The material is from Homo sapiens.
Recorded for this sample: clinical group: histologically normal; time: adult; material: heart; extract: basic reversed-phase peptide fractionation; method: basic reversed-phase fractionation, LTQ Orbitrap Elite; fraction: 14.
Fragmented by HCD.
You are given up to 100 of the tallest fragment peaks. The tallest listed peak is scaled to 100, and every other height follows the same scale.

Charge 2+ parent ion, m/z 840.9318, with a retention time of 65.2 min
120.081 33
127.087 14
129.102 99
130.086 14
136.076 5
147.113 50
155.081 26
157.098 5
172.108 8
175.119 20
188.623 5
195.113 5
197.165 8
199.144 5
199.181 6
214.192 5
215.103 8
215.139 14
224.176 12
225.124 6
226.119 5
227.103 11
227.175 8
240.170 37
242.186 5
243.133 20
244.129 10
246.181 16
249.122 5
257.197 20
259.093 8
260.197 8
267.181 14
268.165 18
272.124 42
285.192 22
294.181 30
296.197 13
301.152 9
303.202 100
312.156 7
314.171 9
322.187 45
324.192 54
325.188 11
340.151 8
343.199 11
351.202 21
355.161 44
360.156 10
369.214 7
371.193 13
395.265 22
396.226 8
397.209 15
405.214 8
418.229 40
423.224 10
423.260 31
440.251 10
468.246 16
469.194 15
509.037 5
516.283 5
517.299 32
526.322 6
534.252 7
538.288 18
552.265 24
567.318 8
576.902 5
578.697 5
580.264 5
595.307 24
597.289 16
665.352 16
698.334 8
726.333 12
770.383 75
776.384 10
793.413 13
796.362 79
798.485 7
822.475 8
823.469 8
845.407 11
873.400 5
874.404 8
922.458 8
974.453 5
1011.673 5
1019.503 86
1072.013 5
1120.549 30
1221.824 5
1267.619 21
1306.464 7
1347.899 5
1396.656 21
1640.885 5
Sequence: [Carbamyl]-KIEFTPEQIEEFK
P(correct): 98%
Modifications: carbamylation on the N-terminus
Formula: C77H117N17O25
Calculated monoisotopic mass: 1679.8407 Da
Precursor error: +5.0 ppm
Matched intensity: 38%
From protein: Myosin light chain 3 (MYL3, P08590)
Residues: 43-55
Labelled peaks: F immonium = 120.08; y1-H2O = 129.10; y1-NH3 = 130.09; y1 = 147.11; b1 = 172.11; a2 = 257.20; b2-H2O = 267.18; b2-NH3 = 268.17; b2 = 285.19; y2 = 294.18; internal-PEQ = 355.16; internal-EQI = 371.19; b3-H2O = 396.23; y6++ = 397.21; y3-H2O = 405.21; y3 = 423.22; internal-PEQI = 468.25; y4-H2O = 534.25; y4 = 552.27; internal-PEQIE = 597.29; y5 = 665.35; internal-PEQIEE = 726.33; y6-NH3 = 776.38; y6 = 793.41; y7 = 922.46; y8 = 1019.50; y9 = 1120.55; y10 = 1267.62; y11 = 1396.66